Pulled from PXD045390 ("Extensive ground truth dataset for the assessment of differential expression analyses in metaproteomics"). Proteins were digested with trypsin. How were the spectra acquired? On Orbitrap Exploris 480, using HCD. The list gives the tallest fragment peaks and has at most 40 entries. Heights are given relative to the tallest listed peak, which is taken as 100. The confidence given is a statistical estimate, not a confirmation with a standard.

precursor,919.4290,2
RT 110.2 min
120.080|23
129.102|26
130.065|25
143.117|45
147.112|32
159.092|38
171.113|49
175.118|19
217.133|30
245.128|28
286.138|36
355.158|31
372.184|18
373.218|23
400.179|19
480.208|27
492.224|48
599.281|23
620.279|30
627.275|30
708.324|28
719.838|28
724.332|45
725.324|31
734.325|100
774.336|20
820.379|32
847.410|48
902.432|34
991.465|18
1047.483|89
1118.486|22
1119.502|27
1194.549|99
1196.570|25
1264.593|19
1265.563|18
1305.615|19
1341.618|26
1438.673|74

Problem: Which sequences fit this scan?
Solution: GLDNPFFEAINQGC[+57.0215]QK (confident, 99%)

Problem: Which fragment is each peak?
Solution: 120.080 is Imm-F, 129.102 is y(1)-H2O+, 143.117 is a(2)+, 147.112 is y(1)+, 171.113 is b(2)+, 217.133 is PF-CO internal, 245.128 is PF internal, 286.138 is b(3)+, 372.184 is a(4)+, 400.179 is b(4)+, 480.208 is b(5)-NH3+, 492.224 is y(4)+, 620.279 is y(5)+, 627.275 is b(6)-NH3+, 719.838 is y(12)++, 734.325 is y(6)+, 774.336 is b(7)-NH3+, 847.410 is y(7)+, 1047.483 is y(9)+, 1194.549 is y(10)+, 1341.618 is y(11)+, 1438.673 is y(12)+